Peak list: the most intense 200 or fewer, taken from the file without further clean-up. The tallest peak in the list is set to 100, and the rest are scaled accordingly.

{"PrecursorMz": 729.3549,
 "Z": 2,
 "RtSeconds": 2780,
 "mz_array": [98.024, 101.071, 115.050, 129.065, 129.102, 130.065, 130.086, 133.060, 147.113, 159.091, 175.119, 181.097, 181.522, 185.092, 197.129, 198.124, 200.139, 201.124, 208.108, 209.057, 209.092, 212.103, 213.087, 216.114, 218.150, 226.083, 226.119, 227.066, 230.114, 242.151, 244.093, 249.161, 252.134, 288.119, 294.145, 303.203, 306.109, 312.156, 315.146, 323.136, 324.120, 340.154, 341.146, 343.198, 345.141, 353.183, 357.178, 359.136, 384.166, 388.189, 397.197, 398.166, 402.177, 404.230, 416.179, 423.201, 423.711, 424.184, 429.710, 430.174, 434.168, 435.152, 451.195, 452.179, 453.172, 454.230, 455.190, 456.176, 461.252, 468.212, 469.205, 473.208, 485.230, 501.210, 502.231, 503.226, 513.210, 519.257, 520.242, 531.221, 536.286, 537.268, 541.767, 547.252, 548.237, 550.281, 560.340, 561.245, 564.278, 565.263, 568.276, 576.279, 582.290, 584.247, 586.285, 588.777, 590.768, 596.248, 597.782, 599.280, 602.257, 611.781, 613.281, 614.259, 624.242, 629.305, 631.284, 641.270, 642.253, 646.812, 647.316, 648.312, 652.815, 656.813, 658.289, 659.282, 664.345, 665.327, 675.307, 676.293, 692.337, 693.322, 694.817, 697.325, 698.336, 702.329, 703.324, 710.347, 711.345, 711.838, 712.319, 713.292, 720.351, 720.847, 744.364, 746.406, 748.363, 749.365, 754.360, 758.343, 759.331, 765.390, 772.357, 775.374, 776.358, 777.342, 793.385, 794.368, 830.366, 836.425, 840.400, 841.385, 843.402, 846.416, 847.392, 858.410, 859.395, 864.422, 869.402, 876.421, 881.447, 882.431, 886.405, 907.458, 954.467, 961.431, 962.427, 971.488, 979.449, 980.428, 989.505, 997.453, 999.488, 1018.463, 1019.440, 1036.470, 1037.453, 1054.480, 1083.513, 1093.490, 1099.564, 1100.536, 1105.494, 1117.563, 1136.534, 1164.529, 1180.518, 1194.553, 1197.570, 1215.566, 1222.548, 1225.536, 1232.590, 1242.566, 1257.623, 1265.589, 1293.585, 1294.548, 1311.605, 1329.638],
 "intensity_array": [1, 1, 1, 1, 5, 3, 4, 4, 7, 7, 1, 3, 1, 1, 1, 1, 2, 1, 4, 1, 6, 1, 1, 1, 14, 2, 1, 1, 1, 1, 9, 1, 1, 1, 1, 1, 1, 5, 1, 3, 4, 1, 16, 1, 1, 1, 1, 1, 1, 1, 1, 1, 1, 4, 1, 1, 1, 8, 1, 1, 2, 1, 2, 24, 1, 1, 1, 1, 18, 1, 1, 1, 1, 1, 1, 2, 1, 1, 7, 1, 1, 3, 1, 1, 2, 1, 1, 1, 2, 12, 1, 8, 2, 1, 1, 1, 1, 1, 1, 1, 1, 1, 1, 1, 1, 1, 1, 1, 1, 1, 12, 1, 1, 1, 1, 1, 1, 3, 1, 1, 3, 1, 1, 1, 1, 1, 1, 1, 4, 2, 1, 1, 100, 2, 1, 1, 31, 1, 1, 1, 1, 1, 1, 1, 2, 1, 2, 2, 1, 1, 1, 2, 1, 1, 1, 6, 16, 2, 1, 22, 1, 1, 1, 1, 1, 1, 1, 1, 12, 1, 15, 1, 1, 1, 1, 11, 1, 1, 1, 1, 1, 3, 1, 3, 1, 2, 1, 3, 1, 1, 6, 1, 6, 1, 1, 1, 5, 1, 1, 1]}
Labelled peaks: 147.113 (y1); 218.150 (y2); 404.230 (y3); 461.252 (y4); 576.279 (y5); 647.316 (y6); 748.363 (y7); 876.421 (y8); 989.505 (y9); 1117.563 (y10); 1232.590 (y11); 1329.638 (y12); 665.327 (y12^2); 226.119 (b2); 341.146 (b3); 469.205 (b4); 582.290 (b5); 710.347 (b6); 882.431 (b8); 997.453 (b9); 1054.480 (b10); 1311.605 (b12); 129.102 (y1-18); 130.086 (y1-17); 200.139 (y2-18); 201.124 (y2-17); 629.305 (y6-18); 858.410 (y8-18); 859.395 (y8-17); 429.710 (y8-18^2); 971.488 (y9-18); 1099.564 (y10-18); 1100.536 (y10-17); 550.281 (y10-18^2); 1215.566 (y11-17); 656.813 (y12-17^2); 208.108 (b2-18); 209.092 (b2-17); 323.136 (b3-18); 324.120 (b3-17); 451.195 (b4-18); 452.179 (b4-17); 564.278 (b5-18); 565.263 (b5-17); 692.337 (b6-18); 693.322 (b6-17); 793.385 (b7-18); 794.368 (b7-17); 864.422 (b8-18); 979.449 (b9-18); 980.428 (b9-17); 1036.470 (b10-18); 1037.453 (b10-17); 1222.548 (b11-18); 1293.585 (b12-18); 101.071 (a1); 198.124 (a2); 720.351 (p-18^2); 185.092 (internal PD-28); 212.103 (internal QT-18); 213.087 (internal PD); 230.114 (internal QT); 242.151 (internal QL); 244.093 (internal DQ); 288.119 (internal TAD); 315.146 (internal GWA); 343.198 (internal LQT); 345.141 (internal TADG); 357.178 (internal DQL); 359.136 (internal DGW); 416.179 (internal QTAD); 430.174 (internal ADGW); 454.230 (internal PDQL); 159.091 (immonium W); 720.847 (p-18^2 iso1); 749.365 (y7 iso1)
Sequences that fit: {"QPDQLQTADGWAK": "99%"}
Precursor mass error: +0.4 ppm | Bond coverage: 12 of 12 | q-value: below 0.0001 | Taxon: Pisum sativum | Neutral mass: 1456.695 Da

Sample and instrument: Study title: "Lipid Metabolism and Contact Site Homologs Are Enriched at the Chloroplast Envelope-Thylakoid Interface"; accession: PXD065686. Source organism: Lathyrus oleraceus. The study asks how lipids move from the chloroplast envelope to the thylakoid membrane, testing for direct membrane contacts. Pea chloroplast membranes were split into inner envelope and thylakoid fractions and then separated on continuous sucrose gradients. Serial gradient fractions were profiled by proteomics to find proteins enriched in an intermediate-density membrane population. Experimental condition: material: chloroplast membrane fraction; extract: sucrose gradient membrane fraction, in-gel tryptic digest. Proteins were cut into peptides with trypsin. Recorded on Orbitrap Eclipse.